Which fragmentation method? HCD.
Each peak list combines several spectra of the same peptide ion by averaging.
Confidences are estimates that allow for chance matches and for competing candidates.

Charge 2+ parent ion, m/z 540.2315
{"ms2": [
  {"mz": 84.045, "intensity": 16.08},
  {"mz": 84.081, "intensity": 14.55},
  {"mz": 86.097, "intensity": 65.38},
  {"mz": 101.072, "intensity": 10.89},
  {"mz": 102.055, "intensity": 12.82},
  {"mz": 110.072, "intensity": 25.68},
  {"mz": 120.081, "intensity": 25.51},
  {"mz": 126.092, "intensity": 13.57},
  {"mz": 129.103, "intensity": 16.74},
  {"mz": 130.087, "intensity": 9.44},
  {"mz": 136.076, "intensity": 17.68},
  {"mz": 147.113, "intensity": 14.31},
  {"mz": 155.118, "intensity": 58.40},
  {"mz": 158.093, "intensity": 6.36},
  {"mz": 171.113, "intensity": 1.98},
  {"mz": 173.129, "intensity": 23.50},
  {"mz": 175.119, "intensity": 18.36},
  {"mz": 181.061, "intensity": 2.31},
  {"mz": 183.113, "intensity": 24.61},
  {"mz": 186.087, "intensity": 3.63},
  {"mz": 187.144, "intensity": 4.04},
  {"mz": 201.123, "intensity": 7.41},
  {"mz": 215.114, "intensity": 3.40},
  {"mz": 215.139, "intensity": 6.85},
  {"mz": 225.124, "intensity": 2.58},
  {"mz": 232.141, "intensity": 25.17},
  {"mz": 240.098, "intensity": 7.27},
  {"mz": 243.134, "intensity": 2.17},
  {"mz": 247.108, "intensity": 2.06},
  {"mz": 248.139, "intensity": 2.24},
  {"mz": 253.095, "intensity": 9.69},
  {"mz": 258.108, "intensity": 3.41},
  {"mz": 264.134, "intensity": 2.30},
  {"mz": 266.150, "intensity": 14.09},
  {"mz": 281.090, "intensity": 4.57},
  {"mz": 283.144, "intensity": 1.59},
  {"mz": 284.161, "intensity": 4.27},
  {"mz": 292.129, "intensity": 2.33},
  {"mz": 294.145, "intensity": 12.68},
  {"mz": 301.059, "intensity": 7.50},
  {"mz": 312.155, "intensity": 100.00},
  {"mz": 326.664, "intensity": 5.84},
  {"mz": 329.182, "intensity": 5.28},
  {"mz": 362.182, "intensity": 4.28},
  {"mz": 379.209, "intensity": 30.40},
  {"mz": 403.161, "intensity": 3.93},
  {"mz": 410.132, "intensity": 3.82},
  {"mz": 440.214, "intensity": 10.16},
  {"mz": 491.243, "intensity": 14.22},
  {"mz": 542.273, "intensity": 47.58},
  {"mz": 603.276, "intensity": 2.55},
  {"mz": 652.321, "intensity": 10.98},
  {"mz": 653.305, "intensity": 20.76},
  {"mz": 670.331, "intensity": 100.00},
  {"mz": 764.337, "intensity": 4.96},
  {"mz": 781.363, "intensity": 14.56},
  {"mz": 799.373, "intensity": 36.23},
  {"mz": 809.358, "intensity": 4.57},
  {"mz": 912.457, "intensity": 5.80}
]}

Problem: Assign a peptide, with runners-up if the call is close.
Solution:
1) S(ph)LEQYFGR (near certain)

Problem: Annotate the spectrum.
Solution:
| m/z | ion |
|---|---|
| 84.045 | immonium E-H2O |
| 86.097 | immonium L/I |
| 101.072 | immonium Q |
| 102.055 | immonium E |
| 120.081 | immonium F |
| 136.076 | immonium Y |
| 158.093 | y1-NH3 |
| 175.119 | y1 |
| 183.113 | b2-H3PO4 |
| 215.114 | y2-NH3 |
| 215.139 | int LE-CO |
| 225.124 | int LE-H2O |
| 232.141 | y2 |
| 240.098 | int EQ-H2O |
| 243.134 | int LE |
| 253.095 | a2 |
| 258.108 | int EQ |
| 264.134 | int QY-CO |
| 281.090 | b2 |
| 292.129 | int QY |
| 312.155 | b3-H3PO4 |
| 362.182 | y3-NH3 |
| 379.209 | y3 |
| 410.132 | b3 |
| 440.214 | b4-H3PO4 |
| 491.243 | parent-H3PO4++ |
| 542.273 | y4 |
| 603.276 | b5-H3PO4 |
| 653.305 | y5-NH3 |
| 670.331 | y5 |
| 781.363 | y6-H2O |
| 799.373 | y6 |
| 912.457 | y7 |

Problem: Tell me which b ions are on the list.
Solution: b2 and b3.

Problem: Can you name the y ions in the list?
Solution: y1, y2, y3, y4, y5, y6 and y7.

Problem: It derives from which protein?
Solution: Small ribosomal subunit protein uS9 (rpsI, P0A7X3), residues 34 to 41.

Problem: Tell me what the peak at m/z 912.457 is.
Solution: The peak at m/z 912.457 is assigned to y7, which represents the last 7 residues (LEQYFGR), charge 1+.